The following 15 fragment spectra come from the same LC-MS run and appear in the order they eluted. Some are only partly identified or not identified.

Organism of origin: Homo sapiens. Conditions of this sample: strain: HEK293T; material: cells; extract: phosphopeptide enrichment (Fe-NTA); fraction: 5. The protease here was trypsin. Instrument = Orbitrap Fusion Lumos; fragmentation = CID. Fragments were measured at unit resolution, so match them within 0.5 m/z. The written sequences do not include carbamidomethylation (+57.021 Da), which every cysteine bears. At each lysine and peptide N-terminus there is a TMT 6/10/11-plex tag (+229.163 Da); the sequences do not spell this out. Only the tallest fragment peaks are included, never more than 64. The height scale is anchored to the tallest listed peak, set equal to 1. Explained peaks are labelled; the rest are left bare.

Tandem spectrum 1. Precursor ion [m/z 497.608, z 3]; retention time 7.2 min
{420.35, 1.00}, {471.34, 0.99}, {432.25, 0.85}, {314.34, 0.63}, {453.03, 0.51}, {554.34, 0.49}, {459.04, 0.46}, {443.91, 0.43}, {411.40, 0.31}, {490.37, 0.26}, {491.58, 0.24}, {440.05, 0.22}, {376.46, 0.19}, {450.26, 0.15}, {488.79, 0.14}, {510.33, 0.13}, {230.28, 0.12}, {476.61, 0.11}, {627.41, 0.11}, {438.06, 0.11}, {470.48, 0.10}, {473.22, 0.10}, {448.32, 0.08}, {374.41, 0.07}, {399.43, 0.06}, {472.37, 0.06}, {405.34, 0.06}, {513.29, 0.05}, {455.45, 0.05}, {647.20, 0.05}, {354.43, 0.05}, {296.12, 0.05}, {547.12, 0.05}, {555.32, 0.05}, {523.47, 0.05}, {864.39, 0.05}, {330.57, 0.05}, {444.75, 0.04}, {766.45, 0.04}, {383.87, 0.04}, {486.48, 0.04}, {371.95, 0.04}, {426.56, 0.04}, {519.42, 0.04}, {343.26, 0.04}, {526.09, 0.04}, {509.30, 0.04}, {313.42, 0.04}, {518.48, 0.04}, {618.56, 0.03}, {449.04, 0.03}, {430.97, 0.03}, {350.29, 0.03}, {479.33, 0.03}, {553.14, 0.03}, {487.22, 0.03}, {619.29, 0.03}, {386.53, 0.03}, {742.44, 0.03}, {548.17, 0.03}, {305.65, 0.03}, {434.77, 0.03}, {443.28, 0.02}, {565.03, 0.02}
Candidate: not identified
Measured neutral mass: 1489.802 Da

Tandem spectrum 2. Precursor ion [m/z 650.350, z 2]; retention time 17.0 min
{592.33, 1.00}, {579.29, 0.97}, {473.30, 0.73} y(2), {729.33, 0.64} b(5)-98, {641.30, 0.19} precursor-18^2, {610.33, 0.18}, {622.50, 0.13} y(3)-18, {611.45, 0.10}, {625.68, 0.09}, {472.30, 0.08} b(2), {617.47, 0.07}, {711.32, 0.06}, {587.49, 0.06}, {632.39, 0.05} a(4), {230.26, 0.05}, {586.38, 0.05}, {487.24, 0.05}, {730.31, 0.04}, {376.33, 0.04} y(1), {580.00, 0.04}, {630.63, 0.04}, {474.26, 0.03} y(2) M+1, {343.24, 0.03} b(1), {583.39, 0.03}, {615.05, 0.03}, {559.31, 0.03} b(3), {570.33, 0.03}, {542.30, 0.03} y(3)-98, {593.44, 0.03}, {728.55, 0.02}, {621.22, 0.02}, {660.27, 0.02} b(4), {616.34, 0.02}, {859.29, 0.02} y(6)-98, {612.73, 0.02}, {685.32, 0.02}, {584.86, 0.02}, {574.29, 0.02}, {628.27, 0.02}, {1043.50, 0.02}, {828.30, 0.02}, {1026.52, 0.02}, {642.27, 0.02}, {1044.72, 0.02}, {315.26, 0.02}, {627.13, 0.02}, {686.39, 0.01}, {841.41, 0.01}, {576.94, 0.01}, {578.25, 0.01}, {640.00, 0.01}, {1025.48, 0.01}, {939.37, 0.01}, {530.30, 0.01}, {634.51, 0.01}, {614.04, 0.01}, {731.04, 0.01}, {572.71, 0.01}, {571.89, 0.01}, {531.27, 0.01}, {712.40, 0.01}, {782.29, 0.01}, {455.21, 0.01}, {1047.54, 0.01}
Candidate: LESTS(ph)PK - almost certain, 99%
Share of listed intensity explained: 37% | Measured neutral mass: 1298.685 Da | Residues whose order the peaks leave open: none

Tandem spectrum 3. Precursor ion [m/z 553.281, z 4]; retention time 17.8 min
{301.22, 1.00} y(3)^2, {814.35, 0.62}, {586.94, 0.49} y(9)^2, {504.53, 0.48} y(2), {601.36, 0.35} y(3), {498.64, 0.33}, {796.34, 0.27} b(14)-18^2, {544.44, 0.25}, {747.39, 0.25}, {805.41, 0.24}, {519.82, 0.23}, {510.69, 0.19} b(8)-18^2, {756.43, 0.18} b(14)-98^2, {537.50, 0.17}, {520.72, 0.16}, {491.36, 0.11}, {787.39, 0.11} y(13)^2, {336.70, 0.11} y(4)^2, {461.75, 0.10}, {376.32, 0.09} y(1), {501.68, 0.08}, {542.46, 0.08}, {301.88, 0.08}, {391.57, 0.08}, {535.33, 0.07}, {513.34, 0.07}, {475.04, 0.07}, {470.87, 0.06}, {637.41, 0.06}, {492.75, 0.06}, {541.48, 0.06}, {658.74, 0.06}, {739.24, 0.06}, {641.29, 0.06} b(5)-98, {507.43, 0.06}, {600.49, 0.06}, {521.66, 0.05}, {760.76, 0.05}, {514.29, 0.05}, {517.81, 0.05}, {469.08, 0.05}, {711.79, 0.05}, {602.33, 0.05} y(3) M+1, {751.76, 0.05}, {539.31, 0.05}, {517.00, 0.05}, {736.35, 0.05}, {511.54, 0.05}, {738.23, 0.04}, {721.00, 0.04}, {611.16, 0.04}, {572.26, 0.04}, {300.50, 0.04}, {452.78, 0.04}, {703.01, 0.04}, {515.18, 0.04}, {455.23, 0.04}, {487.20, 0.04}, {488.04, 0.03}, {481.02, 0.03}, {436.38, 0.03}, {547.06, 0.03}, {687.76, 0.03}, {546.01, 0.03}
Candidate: S(ph)PGSTPTTPTSSQAPQK - more likely than not, 70% or SPGST(ph)PTTPTSSQAPQK - less likely, 20% or SPGS(ph)TPTTPTSSQAPQK - less likely, 10%
The peaks do not settle the modification site.
Protein's organism: Homo sapiens | Measured neutral mass: 2209.095 Da

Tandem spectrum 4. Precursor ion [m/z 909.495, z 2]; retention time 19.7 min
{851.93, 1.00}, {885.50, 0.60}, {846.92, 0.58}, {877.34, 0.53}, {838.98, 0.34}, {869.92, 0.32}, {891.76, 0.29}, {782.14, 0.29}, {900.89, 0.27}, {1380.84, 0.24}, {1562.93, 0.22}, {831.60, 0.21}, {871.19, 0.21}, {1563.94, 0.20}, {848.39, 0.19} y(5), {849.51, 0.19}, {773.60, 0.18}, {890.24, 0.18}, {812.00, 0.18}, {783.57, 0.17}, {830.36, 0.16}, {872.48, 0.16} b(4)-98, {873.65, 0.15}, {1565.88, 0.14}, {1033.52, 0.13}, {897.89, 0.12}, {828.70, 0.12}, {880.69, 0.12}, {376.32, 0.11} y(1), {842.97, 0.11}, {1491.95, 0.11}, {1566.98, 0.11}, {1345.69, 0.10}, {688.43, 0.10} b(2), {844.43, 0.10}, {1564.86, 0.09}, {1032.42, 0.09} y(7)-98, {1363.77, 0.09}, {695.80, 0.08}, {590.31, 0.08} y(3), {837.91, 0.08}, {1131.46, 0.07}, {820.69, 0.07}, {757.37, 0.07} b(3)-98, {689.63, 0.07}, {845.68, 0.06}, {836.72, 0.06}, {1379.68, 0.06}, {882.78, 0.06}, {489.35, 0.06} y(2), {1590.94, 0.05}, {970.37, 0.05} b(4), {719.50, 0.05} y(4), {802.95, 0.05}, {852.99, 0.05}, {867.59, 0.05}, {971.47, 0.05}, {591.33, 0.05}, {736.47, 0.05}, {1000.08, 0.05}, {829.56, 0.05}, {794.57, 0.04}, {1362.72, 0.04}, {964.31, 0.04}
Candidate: TKS(ph)DEETLK - highly likely, 85% or another sequence or form - less likely, 15%
Share of listed intensity explained: 10% | Protein's organism: Homo sapiens | Measured neutral mass: 1816.975 Da | Residues whose order the peaks leave open: T1-K2, S3-D4

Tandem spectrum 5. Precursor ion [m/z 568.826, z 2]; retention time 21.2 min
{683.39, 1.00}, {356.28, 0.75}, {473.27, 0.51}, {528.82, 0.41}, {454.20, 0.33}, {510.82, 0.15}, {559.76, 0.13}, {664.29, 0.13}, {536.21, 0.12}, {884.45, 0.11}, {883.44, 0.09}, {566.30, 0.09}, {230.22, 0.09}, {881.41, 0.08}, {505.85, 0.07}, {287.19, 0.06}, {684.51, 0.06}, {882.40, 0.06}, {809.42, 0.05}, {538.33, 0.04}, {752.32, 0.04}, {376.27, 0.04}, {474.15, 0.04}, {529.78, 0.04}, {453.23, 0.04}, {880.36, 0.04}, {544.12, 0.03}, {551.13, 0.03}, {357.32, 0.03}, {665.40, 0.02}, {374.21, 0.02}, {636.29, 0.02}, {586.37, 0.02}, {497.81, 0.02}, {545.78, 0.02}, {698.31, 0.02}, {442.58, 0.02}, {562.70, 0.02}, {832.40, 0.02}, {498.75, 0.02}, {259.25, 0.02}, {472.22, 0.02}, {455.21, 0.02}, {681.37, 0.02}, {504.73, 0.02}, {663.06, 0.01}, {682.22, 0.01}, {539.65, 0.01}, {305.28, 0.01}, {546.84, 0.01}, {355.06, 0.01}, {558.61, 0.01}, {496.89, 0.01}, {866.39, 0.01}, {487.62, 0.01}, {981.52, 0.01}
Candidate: none found
Measured neutral mass: 1135.637 Da

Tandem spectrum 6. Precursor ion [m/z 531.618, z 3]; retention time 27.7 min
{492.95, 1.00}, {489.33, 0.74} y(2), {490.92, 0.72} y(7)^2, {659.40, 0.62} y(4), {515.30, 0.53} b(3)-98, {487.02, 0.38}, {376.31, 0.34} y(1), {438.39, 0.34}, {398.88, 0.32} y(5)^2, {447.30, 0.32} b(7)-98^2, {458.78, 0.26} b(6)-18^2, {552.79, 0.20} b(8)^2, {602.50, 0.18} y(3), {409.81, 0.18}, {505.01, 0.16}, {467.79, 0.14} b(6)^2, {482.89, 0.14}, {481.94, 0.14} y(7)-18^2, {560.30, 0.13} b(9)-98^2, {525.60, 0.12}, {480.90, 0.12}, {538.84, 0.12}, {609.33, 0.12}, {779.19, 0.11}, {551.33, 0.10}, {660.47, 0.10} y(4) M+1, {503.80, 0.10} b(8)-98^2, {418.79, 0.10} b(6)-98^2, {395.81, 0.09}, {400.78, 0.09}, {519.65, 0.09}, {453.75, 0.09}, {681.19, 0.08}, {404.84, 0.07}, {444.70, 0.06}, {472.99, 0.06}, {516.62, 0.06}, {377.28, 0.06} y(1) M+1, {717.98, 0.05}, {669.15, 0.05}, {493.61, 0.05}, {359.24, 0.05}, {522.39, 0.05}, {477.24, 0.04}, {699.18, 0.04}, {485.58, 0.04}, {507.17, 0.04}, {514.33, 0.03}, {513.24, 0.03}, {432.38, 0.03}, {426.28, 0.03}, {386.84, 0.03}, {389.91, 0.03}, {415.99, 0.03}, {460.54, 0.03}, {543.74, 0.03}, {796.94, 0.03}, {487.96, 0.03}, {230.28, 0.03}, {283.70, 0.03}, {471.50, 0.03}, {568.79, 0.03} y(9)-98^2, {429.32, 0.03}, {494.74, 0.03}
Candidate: ESS(ph)PSHGLLK - highly likely, 85% or ES(ph)SPSHGLLK - less likely, 10%
The peaks do not settle the modification site.
Share of listed intensity explained: 53% | Protein's organism: Homo sapiens | Measured neutral mass: 1591.832 Da | Residues whose order the peaks leave open: E1-S3, P4-S5

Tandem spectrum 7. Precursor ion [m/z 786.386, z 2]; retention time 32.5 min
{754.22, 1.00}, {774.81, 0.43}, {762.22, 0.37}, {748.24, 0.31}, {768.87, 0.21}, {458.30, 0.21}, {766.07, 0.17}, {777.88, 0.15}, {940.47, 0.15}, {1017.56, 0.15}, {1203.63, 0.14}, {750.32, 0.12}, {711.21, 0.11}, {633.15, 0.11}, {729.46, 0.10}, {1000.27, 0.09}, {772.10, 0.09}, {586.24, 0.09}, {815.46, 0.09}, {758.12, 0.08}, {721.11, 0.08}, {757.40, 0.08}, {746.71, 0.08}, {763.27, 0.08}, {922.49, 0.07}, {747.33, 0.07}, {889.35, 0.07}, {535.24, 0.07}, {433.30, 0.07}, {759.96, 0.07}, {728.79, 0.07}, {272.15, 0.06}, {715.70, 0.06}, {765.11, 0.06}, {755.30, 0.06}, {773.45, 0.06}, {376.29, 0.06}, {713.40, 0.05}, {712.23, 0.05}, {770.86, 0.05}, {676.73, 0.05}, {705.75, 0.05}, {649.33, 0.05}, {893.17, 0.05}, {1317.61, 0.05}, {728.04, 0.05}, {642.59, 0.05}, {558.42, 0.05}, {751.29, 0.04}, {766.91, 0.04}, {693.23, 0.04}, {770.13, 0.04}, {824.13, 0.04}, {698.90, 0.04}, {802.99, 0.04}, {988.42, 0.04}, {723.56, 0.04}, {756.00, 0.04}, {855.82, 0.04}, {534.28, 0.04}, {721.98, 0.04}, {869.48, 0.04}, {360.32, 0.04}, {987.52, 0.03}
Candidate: no confident match
Measured neutral mass: 1570.757 Da

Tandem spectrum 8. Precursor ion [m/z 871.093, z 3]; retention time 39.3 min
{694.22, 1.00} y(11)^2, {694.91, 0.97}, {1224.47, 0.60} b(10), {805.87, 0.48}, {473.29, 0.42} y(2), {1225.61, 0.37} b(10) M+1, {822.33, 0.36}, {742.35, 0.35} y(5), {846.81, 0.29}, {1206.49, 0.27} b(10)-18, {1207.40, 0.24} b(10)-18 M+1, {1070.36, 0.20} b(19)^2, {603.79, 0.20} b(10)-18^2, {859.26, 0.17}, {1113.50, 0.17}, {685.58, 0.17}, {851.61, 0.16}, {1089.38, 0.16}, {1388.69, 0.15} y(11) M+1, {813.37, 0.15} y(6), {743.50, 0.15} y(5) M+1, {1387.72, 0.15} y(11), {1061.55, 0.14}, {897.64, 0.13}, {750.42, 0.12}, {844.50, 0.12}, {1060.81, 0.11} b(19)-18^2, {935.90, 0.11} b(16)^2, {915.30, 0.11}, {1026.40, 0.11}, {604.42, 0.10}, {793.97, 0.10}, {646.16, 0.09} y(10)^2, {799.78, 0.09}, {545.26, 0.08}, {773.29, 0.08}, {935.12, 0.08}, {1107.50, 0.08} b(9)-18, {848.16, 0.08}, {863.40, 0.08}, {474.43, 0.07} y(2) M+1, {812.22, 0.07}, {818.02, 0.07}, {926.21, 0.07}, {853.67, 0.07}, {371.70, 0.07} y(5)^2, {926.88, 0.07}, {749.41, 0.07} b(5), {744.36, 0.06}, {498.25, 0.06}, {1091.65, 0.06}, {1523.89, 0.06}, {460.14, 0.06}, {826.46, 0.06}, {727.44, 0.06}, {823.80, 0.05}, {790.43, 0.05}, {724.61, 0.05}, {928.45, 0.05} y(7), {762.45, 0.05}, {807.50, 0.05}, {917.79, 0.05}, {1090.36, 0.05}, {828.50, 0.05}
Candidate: SPS(ph)PASTSTVPNM(ox)TDAPTAPK - more likely than not, 70% or S(ph)PSPASTSTVPNM(ox)TDAPTAPK - less likely, 10% or another sequence or form - less likely, 20%
The peaks do not settle the modification site.
Measured neutral mass: 2610.257 Da

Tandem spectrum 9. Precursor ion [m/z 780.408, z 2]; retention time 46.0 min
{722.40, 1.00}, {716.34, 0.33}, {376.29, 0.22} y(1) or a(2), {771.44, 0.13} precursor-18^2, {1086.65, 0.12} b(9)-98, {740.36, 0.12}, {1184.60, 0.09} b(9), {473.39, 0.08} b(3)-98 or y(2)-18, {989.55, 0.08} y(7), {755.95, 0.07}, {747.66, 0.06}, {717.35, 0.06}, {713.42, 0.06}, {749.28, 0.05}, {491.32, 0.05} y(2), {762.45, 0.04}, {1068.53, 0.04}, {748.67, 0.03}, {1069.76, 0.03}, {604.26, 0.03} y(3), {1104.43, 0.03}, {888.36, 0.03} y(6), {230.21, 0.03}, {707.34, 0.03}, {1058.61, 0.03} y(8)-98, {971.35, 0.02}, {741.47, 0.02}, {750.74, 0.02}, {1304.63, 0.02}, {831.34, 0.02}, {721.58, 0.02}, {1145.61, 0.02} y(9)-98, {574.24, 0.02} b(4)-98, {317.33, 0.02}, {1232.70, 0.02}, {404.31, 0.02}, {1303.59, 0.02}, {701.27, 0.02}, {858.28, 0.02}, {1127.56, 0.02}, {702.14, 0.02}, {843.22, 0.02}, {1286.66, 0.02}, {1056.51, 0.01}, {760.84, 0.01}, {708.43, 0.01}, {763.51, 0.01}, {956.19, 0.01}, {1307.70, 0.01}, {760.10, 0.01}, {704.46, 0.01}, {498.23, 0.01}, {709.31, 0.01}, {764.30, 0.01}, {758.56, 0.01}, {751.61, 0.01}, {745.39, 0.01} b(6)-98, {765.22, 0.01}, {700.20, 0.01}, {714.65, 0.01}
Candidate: SSS(ph)TGNLLDK - highly likely, 95%
Share of listed intensity explained: 27% | Protein's organism: Homo sapiens | Measured neutral mass: 1558.801 Da | Residues whose order the peaks leave open: S1-S3, G5-L7

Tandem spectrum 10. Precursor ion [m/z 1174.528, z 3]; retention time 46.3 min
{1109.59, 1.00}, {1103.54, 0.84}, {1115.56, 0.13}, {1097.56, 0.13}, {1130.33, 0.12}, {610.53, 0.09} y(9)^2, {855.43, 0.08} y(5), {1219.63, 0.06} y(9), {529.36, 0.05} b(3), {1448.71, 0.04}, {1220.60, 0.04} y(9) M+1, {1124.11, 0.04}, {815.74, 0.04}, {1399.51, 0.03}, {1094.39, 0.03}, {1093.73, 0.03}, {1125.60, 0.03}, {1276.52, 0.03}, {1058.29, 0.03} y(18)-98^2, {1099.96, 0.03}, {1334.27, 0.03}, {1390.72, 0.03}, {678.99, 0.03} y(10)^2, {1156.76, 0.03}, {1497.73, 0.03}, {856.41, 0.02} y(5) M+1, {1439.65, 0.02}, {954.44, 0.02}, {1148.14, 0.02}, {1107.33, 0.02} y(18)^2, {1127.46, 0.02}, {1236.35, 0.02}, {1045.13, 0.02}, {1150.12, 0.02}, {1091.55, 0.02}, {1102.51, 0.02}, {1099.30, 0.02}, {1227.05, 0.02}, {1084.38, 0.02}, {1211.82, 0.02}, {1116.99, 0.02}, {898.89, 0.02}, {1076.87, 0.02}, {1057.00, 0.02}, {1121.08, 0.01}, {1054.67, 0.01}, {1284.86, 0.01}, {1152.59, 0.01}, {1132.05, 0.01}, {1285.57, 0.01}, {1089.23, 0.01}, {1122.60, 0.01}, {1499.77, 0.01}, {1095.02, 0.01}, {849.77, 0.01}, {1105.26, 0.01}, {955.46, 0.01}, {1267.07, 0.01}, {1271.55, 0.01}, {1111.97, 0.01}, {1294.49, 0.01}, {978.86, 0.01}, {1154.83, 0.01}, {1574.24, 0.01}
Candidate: VAEPGAEATSS(ph)TGEES(ph)GSEHPPAVPMHNK - less likely, 25% or VAEPGAEATS(ph)STGEES(ph)GSEHPPAVPMHNK - less likely, 20% or VAEPGAEATSS(ph)TGEESGS(ph)EHPPAVPMHNK - less likely, 15% or VAEPGAEAT(ph)SSTGEES(ph)GSEHPPAVPMHNK - less likely, 10% or another sequence or form - less likely, 30%
The peaks do not settle the modification site.
Measured neutral mass: 3520.562 Da

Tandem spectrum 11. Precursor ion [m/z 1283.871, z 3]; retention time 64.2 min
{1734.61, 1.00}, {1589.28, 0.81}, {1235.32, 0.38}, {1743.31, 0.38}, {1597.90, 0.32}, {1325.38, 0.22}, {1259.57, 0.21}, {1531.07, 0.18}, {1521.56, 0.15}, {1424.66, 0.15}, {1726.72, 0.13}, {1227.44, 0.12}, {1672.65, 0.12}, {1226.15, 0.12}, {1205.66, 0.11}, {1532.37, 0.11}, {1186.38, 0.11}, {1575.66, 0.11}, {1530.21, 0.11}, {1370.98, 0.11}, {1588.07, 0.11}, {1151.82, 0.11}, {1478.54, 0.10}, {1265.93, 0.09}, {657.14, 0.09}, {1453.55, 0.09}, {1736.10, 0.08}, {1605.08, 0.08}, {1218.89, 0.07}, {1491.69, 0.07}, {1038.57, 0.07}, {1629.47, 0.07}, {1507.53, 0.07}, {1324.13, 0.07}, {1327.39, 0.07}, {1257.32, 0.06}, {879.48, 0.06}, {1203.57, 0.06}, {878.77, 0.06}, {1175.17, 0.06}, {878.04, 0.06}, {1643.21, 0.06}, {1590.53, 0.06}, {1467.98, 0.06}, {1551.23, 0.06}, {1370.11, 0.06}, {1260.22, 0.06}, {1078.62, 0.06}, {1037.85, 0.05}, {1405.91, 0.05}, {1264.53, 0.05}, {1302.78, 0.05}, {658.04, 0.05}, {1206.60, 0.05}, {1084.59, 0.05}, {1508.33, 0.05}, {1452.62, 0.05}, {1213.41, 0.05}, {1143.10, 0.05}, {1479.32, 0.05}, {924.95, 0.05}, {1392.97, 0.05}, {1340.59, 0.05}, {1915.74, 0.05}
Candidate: no confident match
Measured neutral mass: 3848.591 Da

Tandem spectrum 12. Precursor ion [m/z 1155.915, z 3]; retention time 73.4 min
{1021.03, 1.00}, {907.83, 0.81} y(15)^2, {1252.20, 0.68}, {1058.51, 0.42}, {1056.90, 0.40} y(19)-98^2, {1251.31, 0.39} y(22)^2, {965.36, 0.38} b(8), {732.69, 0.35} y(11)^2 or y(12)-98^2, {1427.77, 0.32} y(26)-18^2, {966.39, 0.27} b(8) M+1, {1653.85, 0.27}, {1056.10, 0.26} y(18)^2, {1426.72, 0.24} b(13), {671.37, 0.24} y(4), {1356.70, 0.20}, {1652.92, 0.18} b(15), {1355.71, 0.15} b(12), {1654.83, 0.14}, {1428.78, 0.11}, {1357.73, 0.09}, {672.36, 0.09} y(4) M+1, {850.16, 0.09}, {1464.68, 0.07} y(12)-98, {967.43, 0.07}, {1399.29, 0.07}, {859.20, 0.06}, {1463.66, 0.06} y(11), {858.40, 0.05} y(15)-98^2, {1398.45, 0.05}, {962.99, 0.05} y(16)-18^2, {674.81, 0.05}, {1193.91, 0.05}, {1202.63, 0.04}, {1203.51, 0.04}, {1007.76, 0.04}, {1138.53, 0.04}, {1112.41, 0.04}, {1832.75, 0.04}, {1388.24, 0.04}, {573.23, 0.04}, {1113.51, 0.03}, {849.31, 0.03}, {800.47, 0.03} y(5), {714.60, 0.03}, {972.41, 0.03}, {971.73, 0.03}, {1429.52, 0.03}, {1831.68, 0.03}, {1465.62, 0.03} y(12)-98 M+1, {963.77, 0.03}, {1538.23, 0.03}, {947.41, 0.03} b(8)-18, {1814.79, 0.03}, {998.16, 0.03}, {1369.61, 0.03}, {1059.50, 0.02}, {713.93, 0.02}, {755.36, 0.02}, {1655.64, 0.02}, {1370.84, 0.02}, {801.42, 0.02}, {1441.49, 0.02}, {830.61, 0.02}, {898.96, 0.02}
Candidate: YGGSVGSQPPPVAPEPGPVPSS(ph)PSQEPPTK - more likely than not, 80% or YGGSVGSQPPPVAPEPGPVPS(ph)SPSQEPPTK - less likely, 10% or another sequence or form - less likely, 10%
The peaks do not settle the modification site.
Protein's organism: Homo sapiens | Measured neutral mass: 3464.723 Da

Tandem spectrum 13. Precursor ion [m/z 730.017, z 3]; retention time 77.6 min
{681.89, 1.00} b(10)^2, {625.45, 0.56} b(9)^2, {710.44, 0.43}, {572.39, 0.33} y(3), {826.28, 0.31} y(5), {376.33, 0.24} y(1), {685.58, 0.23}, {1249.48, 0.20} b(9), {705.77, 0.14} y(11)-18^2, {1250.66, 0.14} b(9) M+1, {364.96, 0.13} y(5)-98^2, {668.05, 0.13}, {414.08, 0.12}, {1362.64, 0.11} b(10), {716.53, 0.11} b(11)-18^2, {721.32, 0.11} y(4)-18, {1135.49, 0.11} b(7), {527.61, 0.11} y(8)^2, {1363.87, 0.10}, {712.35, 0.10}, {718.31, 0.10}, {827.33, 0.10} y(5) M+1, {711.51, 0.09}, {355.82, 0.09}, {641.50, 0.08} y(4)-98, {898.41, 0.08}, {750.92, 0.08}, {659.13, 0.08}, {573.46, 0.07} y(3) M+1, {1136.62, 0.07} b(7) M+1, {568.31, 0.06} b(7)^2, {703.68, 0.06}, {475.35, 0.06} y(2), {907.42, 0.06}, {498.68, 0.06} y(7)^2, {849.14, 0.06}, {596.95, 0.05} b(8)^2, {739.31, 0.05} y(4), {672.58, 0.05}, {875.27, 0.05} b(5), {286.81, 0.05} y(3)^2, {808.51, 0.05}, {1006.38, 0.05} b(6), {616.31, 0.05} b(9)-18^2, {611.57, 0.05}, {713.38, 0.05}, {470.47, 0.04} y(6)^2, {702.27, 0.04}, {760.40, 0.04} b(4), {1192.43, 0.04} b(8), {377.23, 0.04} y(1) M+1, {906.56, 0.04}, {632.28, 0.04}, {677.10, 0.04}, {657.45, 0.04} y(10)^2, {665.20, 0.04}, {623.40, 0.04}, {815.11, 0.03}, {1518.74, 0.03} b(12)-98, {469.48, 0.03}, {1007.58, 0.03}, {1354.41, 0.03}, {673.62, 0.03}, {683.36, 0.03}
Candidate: NWTEDMEGGISS(ph)PVK - highly likely, 95%
Share of listed intensity explained: 66% | Protein's organism: Homo sapiens | Measured neutral mass: 2187.029 Da | Residues whose order the peaks leave open: N1-E4

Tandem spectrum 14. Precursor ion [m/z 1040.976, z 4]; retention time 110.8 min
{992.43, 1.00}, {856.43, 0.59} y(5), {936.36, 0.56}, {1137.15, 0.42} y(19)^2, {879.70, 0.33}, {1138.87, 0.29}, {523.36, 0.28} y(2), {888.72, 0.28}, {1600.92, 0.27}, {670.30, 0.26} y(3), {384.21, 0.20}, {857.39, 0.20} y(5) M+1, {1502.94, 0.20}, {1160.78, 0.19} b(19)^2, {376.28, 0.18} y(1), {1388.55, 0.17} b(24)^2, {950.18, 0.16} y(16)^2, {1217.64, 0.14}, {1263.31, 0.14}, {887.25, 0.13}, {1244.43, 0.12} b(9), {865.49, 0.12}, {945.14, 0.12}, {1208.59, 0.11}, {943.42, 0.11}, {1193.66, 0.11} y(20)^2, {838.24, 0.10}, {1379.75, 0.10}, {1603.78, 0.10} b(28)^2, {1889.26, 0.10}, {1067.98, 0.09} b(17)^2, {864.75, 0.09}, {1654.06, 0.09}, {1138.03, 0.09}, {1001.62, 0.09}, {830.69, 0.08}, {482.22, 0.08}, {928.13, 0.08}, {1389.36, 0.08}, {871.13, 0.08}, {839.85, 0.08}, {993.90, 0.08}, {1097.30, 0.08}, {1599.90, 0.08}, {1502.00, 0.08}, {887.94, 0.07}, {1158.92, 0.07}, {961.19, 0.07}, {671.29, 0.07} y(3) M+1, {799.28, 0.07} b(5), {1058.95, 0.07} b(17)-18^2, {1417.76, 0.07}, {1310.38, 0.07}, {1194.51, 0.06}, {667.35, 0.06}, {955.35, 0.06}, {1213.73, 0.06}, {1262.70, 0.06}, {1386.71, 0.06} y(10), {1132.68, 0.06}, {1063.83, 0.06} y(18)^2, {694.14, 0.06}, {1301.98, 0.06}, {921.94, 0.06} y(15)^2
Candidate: TDADS(ph)ESDNSDNNTIFVQGLGEGVSTDQVGEFFK - about even, 40% or TDADSES(ph)DNSDNNTIFVQGLGEGVSTDQVGEFFK - less likely, 20% or T(ph)DADSESDNSDNNTIFVQGLGEGVSTDQVGEFFK - less likely, 10% or TDADSESDNS(ph)DNNTIFVQGLGEGVSTDQVGEFFK - less likely, 10% or another sequence or form - less likely, 20%
The peaks do not settle the modification site.
Protein's organism: Homo sapiens | Measured neutral mass: 4159.875 Da

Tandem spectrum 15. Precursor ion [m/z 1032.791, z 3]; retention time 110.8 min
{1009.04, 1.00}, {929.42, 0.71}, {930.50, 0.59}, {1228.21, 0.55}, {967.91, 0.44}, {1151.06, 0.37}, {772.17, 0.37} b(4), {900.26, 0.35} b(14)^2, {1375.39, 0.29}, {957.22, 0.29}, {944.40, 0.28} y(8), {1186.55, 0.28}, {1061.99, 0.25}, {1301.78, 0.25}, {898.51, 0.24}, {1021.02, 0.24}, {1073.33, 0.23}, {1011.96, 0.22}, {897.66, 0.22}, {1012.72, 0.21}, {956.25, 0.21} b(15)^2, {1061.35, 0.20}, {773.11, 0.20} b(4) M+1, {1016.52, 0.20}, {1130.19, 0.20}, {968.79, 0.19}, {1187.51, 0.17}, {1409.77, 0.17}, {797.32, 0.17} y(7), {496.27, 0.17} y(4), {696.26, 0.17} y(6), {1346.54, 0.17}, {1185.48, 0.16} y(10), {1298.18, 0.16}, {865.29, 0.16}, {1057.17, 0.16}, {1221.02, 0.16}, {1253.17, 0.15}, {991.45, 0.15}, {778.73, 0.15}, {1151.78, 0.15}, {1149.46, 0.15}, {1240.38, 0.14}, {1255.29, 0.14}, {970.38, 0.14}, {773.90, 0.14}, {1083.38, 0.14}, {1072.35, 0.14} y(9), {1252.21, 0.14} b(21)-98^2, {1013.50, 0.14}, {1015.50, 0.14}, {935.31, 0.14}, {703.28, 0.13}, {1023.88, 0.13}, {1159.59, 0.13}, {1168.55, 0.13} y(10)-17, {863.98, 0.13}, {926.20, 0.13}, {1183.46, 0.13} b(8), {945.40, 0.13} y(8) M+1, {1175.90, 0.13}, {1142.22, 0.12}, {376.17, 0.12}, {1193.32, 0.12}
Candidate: S(ph)PMM(ox)PENAENEGDALLQFTAEFSSR - about even, 50% or S(ph)PM(ox)MPENAENEGDALLQFTAEFSSR - about even, 40%
The peaks do not settle the modification site.
Protein's organism: Homo sapiens | Measured neutral mass: 3095.351 Da